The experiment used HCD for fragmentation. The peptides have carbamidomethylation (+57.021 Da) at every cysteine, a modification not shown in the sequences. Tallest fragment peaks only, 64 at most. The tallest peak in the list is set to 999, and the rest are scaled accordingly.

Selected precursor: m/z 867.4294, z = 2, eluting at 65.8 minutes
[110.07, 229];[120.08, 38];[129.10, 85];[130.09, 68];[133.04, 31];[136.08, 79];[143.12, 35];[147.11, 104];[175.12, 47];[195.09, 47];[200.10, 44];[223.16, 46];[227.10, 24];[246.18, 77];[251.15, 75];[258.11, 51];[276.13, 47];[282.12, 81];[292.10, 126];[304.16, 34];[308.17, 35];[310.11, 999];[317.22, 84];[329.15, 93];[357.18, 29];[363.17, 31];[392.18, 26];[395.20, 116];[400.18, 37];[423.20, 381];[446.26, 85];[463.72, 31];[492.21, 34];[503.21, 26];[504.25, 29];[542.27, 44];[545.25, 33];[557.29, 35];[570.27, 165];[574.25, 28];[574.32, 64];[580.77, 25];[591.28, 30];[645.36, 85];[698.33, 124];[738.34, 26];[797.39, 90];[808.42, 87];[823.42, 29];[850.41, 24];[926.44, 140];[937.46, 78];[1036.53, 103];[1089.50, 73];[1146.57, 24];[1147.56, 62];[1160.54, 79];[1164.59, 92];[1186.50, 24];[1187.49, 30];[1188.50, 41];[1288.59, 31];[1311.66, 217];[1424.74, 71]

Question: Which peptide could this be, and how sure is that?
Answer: DGHLFQVEYAQEAVK
P(correct): 99%
Also possible: none found

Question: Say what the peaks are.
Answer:
310.11	b3
423.20	b4
110.07	imm H
1311.66	y11
570.27	b5
926.44	b8
292.10	b3-H2O
698.33	b6
395.20	a4
147.11	y1
1036.53	y9
329.15	AQE internal
1164.59	y10
797.39	b7
808.42	y7
129.10	y1-H2O
446.26	y4
645.36	y6
317.22	y3
282.12	a3
1160.54	b10
136.08	imm Y
937.46	y8
246.18	y2
251.15	HL internal
1089.50	b9
1424.74	y12
130.09	y1-NH3
574.32	y5
1147.56	y10-NH3
258.11	QE internal
276.13	FQ internal
195.09	GH internal
223.16	HL-CO internal
200.10	AQ internal
542.27	a5
120.08	imm F
400.18	AQEA internal
557.29	y5-NH3
308.17	GHL internal
492.21	EYAQ internal
545.25	b9 2+
463.72	b8 2+
1288.59	b11
363.17	YAQ internal
357.18	QVE internal
504.25	FQVE internal
392.18	VEY internal
580.77	b10 2+
1146.57	y10-H2O

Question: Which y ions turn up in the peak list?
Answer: y1, y2, y3, y4, y5, y6, y7, y8, y9, y10, y11 and y12.